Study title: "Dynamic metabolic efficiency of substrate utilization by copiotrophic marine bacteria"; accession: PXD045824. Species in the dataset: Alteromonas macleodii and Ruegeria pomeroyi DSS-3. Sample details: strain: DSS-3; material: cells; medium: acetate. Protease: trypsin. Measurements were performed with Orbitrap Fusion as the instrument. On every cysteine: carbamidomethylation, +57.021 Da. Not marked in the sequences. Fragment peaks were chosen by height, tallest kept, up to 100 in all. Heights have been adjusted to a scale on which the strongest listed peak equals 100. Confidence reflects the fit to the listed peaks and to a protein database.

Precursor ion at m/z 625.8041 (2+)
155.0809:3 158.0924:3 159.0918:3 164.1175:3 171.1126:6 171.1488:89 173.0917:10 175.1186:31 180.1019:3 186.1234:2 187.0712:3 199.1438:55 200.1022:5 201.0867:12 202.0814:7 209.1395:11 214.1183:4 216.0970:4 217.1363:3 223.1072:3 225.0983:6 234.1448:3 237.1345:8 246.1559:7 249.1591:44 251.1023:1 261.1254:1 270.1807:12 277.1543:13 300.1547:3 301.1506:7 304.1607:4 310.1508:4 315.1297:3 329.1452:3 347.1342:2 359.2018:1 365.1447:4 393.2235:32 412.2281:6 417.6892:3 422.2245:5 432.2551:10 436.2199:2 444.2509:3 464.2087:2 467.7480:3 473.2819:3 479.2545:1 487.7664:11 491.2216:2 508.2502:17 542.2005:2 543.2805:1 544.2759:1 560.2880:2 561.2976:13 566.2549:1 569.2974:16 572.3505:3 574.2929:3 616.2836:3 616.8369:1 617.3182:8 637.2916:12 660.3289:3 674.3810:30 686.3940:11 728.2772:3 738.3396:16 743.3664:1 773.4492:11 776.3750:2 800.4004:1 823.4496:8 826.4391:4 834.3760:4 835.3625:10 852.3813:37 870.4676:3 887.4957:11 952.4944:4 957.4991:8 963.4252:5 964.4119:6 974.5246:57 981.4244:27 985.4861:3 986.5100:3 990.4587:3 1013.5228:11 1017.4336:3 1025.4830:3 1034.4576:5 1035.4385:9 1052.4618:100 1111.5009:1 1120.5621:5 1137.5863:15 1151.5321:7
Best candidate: VVAENTEDFAR [99%]
Modifications: none
Formula: C53H83N15O20
Calculated mass: 1249.5939 Da
Error: -0.2 ppm
Bond coverage: 10 of 10
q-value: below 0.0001
Taxon: Ruegeria pomeroyi
Order not fixed by the main ion series: none
Peaks accounted for: y9 = 1052.4618, a2 = 171.1488, b2 = 199.1438, y7 = 852.3813, y3 = 393.2235, y1 = 175.1186, y8 = 981.4244, y4 = 508.2502, y6 = 738.3396, y5 = 637.2916, int AE = 201.0867, b3 = 270.1807, y7-NH3 = 835.3625, int AE-CO = 173.0917, y9-NH3 = 1035.4385, y10 = 1151.5321, y2 = 246.1559, int VA = 171.1126, y9-H2O = 1034.4576, y7-H2O = 834.3760, int NT = 216.0970, int AEN = 315.1297, y1-NH3 = 158.0924, y7-H2O^2 = 417.6892
Likely interfering peptide: EGIEHNVLNAR, 2+, precursor 626.33. Ions: b2 = 187.0712, b3 = 300.1547, y4 = 473.2819, b5 = 566.2549, y5 = 572.3505, y6 = 686.3940, y7 = 823.4496, y8 = 952.4944